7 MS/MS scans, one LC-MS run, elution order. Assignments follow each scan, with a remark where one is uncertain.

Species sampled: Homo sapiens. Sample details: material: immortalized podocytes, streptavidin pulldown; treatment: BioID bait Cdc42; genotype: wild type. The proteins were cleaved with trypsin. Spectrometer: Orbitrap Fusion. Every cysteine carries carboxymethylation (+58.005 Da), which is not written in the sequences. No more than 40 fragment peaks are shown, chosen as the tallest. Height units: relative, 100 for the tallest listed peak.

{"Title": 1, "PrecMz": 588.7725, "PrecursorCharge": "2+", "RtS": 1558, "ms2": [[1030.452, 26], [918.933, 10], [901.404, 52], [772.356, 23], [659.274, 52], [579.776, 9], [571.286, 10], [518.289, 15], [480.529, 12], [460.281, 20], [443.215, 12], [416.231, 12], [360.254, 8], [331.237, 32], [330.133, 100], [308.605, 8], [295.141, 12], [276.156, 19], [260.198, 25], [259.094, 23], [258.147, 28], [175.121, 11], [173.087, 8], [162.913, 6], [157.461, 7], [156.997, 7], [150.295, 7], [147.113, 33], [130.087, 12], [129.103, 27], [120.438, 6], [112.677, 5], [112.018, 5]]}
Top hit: REEEDIEEK
Match confidence: 98%
Molecular formula: C47H77N13O22; Precursor error: -0.1 ppm; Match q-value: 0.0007
Marked peaks: 147.113 = y(1); 276.156 = y(2); 518.289 = y(4); 659.274 = b(5); 330.133 = b(5)++; 772.356 = b(6); 901.404 = b(7); 1030.452 = b(8); 129.103 = y(1)-H2O; 130.087 = y(1)-NH3; 258.147 = y(2)-H2O; 579.776 = p-H2O++; 259.094 = int. EE

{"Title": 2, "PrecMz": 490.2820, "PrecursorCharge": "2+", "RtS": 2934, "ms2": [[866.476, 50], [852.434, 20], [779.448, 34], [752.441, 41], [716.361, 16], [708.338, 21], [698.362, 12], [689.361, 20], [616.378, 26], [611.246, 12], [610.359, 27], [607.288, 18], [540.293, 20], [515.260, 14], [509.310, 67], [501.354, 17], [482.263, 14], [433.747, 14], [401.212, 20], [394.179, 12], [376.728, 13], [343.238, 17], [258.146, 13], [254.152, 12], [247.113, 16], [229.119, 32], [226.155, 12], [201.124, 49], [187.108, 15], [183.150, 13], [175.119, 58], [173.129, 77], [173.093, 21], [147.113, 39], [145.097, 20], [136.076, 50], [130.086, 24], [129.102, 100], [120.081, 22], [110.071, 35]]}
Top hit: ISYDVVKR
Match confidence: 99%
Molecular formula: C44H74N12O13; Precursor error: -0.4 ppm; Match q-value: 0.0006
Marked peaks: 175.119 = y(1); 501.354 = y(4); 616.378 = y(5); 779.448 = y(6); 866.476 = y(7); 433.747 = y(7)++; 201.124 = b(2); 173.129 = a(2); 136.076 = Y immonium

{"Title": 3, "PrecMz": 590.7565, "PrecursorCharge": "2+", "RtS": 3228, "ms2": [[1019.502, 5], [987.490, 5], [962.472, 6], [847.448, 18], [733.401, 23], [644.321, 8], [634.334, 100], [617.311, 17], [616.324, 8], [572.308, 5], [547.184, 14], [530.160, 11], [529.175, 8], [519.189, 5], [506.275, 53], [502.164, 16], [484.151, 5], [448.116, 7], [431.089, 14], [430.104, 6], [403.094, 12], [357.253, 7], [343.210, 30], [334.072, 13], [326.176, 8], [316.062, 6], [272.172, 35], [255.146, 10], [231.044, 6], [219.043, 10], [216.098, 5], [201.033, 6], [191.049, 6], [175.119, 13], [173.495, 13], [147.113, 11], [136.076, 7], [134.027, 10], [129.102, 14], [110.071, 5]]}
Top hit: CGDNVQYAPR
Match confidence: 99%
Molecular formula: C48H73N15O18S; Precursor error: +0.5 ppm; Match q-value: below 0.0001
Marked peaks: 175.119 = y(1); 272.172 = y(2); 343.210 = y(3); 506.275 = y(4); 634.334 = y(5); 733.401 = y(6); 847.448 = y(7); 962.472 = y(8); 1019.502 = y(9); 219.043 = b(2); 334.072 = b(3); 448.116 = b(4); 547.184 = b(5); 255.146 = y(2)-NH3; 617.311 = y(5)-NH3; 201.033 = b(2)-H2O; 316.062 = b(3)-H2O; 430.104 = b(4)-H2O; 431.089 = b(4)-NH3; 529.175 = b(5)-H2O; 530.160 = b(5)-NH3; 134.027 = a(1); 191.049 = a(2); 519.189 = a(5); 136.076 = Y immonium

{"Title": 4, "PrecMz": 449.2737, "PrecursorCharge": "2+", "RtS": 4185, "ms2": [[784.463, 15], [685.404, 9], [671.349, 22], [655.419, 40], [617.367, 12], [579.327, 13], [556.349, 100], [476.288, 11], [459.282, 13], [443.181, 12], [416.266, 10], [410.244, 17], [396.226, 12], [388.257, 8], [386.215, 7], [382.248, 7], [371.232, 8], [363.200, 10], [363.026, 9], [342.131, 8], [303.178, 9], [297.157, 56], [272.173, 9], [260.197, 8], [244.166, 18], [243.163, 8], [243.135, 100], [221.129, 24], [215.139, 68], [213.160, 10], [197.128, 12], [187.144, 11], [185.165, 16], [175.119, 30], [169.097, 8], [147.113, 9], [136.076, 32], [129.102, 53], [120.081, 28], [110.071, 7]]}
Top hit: IEVPAQLK
Match confidence: 99%
Molecular formula: C41H72N10O12; Precursor error: -0.3 ppm; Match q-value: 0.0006
Marked peaks: 147.113 = y(1); 260.197 = y(2); 388.257 = y(3); 556.349 = y(5); 655.419 = y(6); 784.463 = y(7); 243.135 = b(2); 129.102 = y(1)-H2O; 371.232 = y(3)-NH3; 215.139 = a(2); 169.097 = int. PA; 197.128 = int. VP; 297.157 = int. PAQ; 396.226 = int. VPAQ; 410.244 = int. PAQL

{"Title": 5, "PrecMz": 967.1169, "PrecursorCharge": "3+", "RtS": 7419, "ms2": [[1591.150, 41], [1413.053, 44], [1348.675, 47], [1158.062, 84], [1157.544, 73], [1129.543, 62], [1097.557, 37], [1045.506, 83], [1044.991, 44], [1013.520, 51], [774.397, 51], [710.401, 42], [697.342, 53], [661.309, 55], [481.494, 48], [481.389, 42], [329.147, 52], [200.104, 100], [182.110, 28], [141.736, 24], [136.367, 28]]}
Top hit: AQEADAGPAPWAASSAAACELVLTTM[+15.9949]HR
Match confidence: 60%
Marked peaks: 661.309 = y(5); 774.397 = y(6); 1044.991 = y(19)++; 1157.544 = y(22)++; 200.104 = b(2); 329.147 = b(3); 710.401 = y(6)-CH4SO; 1097.557 = y(9)-H2O

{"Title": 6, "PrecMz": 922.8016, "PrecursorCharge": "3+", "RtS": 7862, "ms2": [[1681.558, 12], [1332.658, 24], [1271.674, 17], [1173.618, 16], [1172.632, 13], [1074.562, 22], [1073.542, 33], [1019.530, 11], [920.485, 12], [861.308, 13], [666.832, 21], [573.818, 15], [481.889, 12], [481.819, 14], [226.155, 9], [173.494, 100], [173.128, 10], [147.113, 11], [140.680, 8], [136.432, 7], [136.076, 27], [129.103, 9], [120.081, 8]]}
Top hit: RIFLIDCPGVVYPSEDSETDIVLK
Match confidence: 90%
Molecular formula: C124H196N28O41S; Precursor error: -0.1 ppm; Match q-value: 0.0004
Marked peaks: 147.113 = y(1); 1019.530 = y(9); 1332.658 = y(12); 666.832 = y(12)++; 1073.542 = b(9); 129.103 = y(1)-H2O; 120.081 = F immonium; 136.076 = Y immonium

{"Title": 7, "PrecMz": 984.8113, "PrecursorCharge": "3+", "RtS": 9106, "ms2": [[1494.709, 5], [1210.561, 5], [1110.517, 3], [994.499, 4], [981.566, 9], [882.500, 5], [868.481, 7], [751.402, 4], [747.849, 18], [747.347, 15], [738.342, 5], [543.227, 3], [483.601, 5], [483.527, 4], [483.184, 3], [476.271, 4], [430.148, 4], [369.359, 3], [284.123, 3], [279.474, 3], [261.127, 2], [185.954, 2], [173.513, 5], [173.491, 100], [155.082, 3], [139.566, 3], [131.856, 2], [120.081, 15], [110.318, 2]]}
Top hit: VPGITIATDIICGFPGETDQDFQETVK
Match confidence: 90%
Molecular formula: C130H202N30O46S; Precursor error: +0.4 ppm; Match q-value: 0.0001
Marked peaks: 476.271 = y(4); 751.402 = y(6); 994.499 = y(8); 1210.561 = y(10); 747.347 = y(13)++; 868.481 = b(9); 981.566 = b(10); 738.342 = y(13)-H2O++; 284.123 = int. PGE; 120.081 = F immonium; 747.849 = y(13)++ M+1